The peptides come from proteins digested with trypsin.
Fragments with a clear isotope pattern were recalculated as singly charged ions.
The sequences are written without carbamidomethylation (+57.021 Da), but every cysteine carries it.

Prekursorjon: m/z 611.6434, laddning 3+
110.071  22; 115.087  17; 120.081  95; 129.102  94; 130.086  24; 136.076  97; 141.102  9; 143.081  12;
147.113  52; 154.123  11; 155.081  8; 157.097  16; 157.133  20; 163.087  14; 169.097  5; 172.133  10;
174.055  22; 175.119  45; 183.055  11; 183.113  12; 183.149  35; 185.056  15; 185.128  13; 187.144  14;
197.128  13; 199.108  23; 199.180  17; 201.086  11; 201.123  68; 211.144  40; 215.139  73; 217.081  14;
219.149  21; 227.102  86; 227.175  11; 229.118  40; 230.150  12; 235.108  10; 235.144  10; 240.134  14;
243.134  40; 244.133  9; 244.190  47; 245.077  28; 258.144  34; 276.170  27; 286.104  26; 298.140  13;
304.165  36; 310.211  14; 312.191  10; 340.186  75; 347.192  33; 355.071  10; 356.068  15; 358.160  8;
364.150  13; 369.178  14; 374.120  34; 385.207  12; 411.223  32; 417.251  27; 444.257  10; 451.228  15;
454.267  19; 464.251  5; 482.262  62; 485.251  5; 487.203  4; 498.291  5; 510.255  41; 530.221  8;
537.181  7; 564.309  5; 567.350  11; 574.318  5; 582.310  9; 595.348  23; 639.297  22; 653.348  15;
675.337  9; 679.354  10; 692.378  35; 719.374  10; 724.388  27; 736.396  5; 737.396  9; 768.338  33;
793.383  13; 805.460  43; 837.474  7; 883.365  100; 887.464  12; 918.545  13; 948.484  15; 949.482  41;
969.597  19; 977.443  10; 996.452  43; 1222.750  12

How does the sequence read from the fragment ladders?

With a charge of 3+, the precursor at m/z 611.6434 amounts to 1831.908 Da as a neutral molecule.

y ladder, starting at 19.018 for water plus a proton, read from the C-terminus:
y1 147.113: +128.095 = K
y3 347.192: +200.079 = perhaps A + E (order unknown)
y4 510.255: +163.063 = Y
y5 639.297: +129.042 = E
y6 768.338: +129.041 = E
y7 883.365: +115.027 = D
y8 996.452: +113.087 = L/I
From the end of the y ladder to the whole peptide (MH+): 836.46 = an unresolved gap

In the b series, reading runs from the N-terminus and begins at a proton (1.007):
b2 243.134: +242.127 = perhaps E + L/I, or K + N (order unknown)
b3 340.186: +97.052 = P
b5 582.310: +242.124 = perhaps E + L/I, or K + N (order unknown)
b6 653.348: +71.038 = A
b7 724.388: +71.040 = A
b8 837.474: +113.086 = L/I

These steps get as far as [gap 242.127]P[gap 242.124]AALLDEEY[gap 200.079]K, leaving the gaps open. Leu and Ile weigh the same, so both are written L.

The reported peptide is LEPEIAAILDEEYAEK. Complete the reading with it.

242.127 = LE (calculated 242.127)
242.124 = EI (calculated 242.127)
200.079 = AE (calculated 200.080)
The peptide's calculated mass is 1831.909 Da.

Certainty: 99%
Ions assigned: 883.37 is y7, 136.08 is imm(Y), 129.10 is y1-H2O, 340.19 is b3, 215.14 is a2, 482.26 is internal-PEIAA, 147.11 is y1, 996.45 is y8, 510.26 is y4, 243.13 is b2, 258.14 is y2-H2O, 374.12 is internal-DEE, 768.34 is y6, 347.19 is y3, 411.22 is internal-PEIA, 724.39 is b7, 130.09 is y1-NH3, 595.35 is internal-PEIAAI, 639.30 is y5, 653.35 is b6, 364.15 is internal-EYA, 385.21 is internal-EIAA, 312.19 is a3, 582.31 is b5, 358.16 is internal-LDE, 537.18 is internal-DEEY, 837.47 is b8, 487.20 is internal-LDEE